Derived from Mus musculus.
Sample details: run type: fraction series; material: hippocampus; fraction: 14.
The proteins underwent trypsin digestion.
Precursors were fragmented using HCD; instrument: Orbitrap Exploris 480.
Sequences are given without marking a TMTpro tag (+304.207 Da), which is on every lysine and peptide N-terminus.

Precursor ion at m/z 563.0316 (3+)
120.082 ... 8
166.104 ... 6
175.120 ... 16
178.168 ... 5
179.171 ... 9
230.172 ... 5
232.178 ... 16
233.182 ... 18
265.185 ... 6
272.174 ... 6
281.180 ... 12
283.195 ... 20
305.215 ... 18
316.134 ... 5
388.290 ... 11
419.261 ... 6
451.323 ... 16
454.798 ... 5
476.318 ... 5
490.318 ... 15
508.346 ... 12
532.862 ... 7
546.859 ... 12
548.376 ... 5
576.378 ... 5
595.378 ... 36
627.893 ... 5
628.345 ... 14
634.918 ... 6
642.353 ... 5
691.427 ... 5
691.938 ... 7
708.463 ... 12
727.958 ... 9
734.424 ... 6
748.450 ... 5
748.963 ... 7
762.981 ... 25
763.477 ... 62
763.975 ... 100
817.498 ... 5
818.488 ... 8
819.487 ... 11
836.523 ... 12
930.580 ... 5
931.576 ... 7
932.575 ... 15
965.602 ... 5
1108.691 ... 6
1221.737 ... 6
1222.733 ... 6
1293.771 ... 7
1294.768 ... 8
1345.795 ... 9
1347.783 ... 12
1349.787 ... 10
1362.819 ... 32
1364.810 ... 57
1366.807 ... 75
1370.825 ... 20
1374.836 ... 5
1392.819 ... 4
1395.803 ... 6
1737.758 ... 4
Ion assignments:
y1 +K	451.32
y2 +G	508.35
y3 +S	595.38
y4 +I	708.46
y6 +GA	836.52
y7²⁺ +K	634.92
b1 +N	419.26
b3²⁺ +KG	454.80
b4²⁺ +A	490.32
b5²⁺ +I	546.86
cleaved tag	305.22
Proposed peptide: NKGAISGK (99%)
Modifications: only the fixed ones
Formula: C56[13C]21H134N14[15N]6O20
Theoretical neutral mass: 1686.0610 Da
Precursor mass error: +7.1 ppm
Explained intensity: 17%
Bonds covered: 7 of 7
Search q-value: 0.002
Species: Mus musculus
Measured neutral mass: 1686.073 Da